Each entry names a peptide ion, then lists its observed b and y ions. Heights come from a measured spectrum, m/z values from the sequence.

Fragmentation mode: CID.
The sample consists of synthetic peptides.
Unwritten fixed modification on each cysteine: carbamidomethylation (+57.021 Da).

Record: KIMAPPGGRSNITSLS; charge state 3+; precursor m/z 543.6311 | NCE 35
219.134 2 y2
306.166 2 y3
407.214 7 y4
444.264 2 b4
496.262 4 y10^2
593.315 4 y12^2
611.840 31 b12^2
628.833 2 y13^2
662.364 36 b13^2
694.354 2 y14^2
705.880 76 b14^2
750.896 5 y15^2
762.422 100 b15^2

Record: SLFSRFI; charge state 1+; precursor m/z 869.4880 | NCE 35
279.170 2 y2
348.192 11 b3
435.224 7 b4
522.303 6 y4
591.325 100 b5
669.372 9 y5
738.393 53 b6
782.456 3 y6

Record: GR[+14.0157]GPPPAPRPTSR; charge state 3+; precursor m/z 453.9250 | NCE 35
143.087 1 b3^2
175.119 10 y1
191.614 5 b4^2
228.146 7 b2
230.629 3 y4^2
240.140 23 b5^2
262.151 4 y2
285.167 9 b3
288.666 17 b6^2
308.680 3 y5^2
324.185 6 b7^2
357.206 12 y6^2
363.199 5 y3
372.711 6 b8^2
382.220 16 b4
392.725 4 y7^2
441.251 71 y8^2
460.251 18 y4
479.272 5 b5
489.778 14 y9^2
499.288 5 b10^2
538.304 22 y10^2
549.812 12 b11^2
566.815 100 y11^2
576.325 5 b6
593.328 22 b12^2
616.353 7 y5
647.362 28 b7
651.873 6 y12^2
713.405 2 y6

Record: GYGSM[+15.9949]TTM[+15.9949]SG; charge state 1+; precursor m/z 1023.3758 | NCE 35
310.107 11 y3
365.146 9 b4
411.154 13 y4
512.202 54 y5
613.229 11 b6
659.237 33 y6
714.276 89 b7
746.270 33 y7
803.291 72 y8
861.312 41 b8
948.344 100 b9
966.354 26 y9

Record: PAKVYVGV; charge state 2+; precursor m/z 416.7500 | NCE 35
169.097 14 b2
175.108 51 y2
274.176 13 y3
280.166 2 b5^2
297.192 16 b3
329.700 46 b6^2
358.211 26 b7^2
368.224 1 y7^2
396.261 16 b4
437.239 6 y4
536.308 6 y5
559.324 21 b5
658.392 100 b6
664.403 60 y6
715.414 34 b7
735.440 50 y7

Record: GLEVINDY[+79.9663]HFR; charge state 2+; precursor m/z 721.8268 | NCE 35
300.155 19 b3
322.187 11 y2
399.224 25 b4
409.155 1 y5^2
459.246 11 y3
466.177 10 y6^2
512.308 7 b5
522.719 12 y7^2
561.237 6 b9^2
572.253 44 y8^2
626.351 3 b6
636.774 72 y9^2
693.316 20 y10^2
702.276 31 y4
741.378 3 b7
817.303 27 y5
931.346 100 y6
984.407 4 b8
1044.430 71 y7
1121.466 11 b9
1143.498 16 y8
1268.535 13 b10
1272.541 9 y9

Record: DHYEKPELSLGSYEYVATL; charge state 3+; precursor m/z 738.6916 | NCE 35
233.150 4 y2
253.093 2 b2
304.187 1 y3
385.677 3 b6^2
416.156 8 b3
506.740 2 b8^2
545.199 1 b4
550.256 3 b9^2
566.318 2 y5
606.798 10 b10^2
635.309 8 b11^2
673.294 10 b5
678.825 5 b12^2
695.361 100 y6
760.357 5 b13^2
824.878 12 b14^2
835.438 2 y15^2
858.424 2 y7
899.389 7 b7
906.410 19 b15^2
945.456 1 y8
955.944 46 b16^2
991.463 64 b17^2
1002.478 3 y9
1012.473 2 b8
1041.986 25 b18^2
1050.020 1 y18^2
1099.505 1 b9
1212.589 2 b10

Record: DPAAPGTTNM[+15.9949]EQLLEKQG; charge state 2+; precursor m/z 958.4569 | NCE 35
284.124 2 b3
332.193 3 y3
355.161 9 b4
461.235 4 y4
574.320 3 y5
610.283 1 b7
687.404 3 y6
711.331 1 b8
781.380 100 y14^2
815.462 2 y7
816.898 23 y15^2
852.417 4 y16^2
900.943 5 y17^2
920.941 11 b17^2
944.505 1 y8
1091.540 1 y9
1101.452 3 b11
1205.583 3 y10
1229.510 3 b12
1306.631 3 y11
1342.594 4 b13
1407.678 1 y12
1455.678 6 b14
1464.700 2 y13
1561.753 31 y14
1584.721 5 b15
1632.790 1 y15
1712.816 2 b16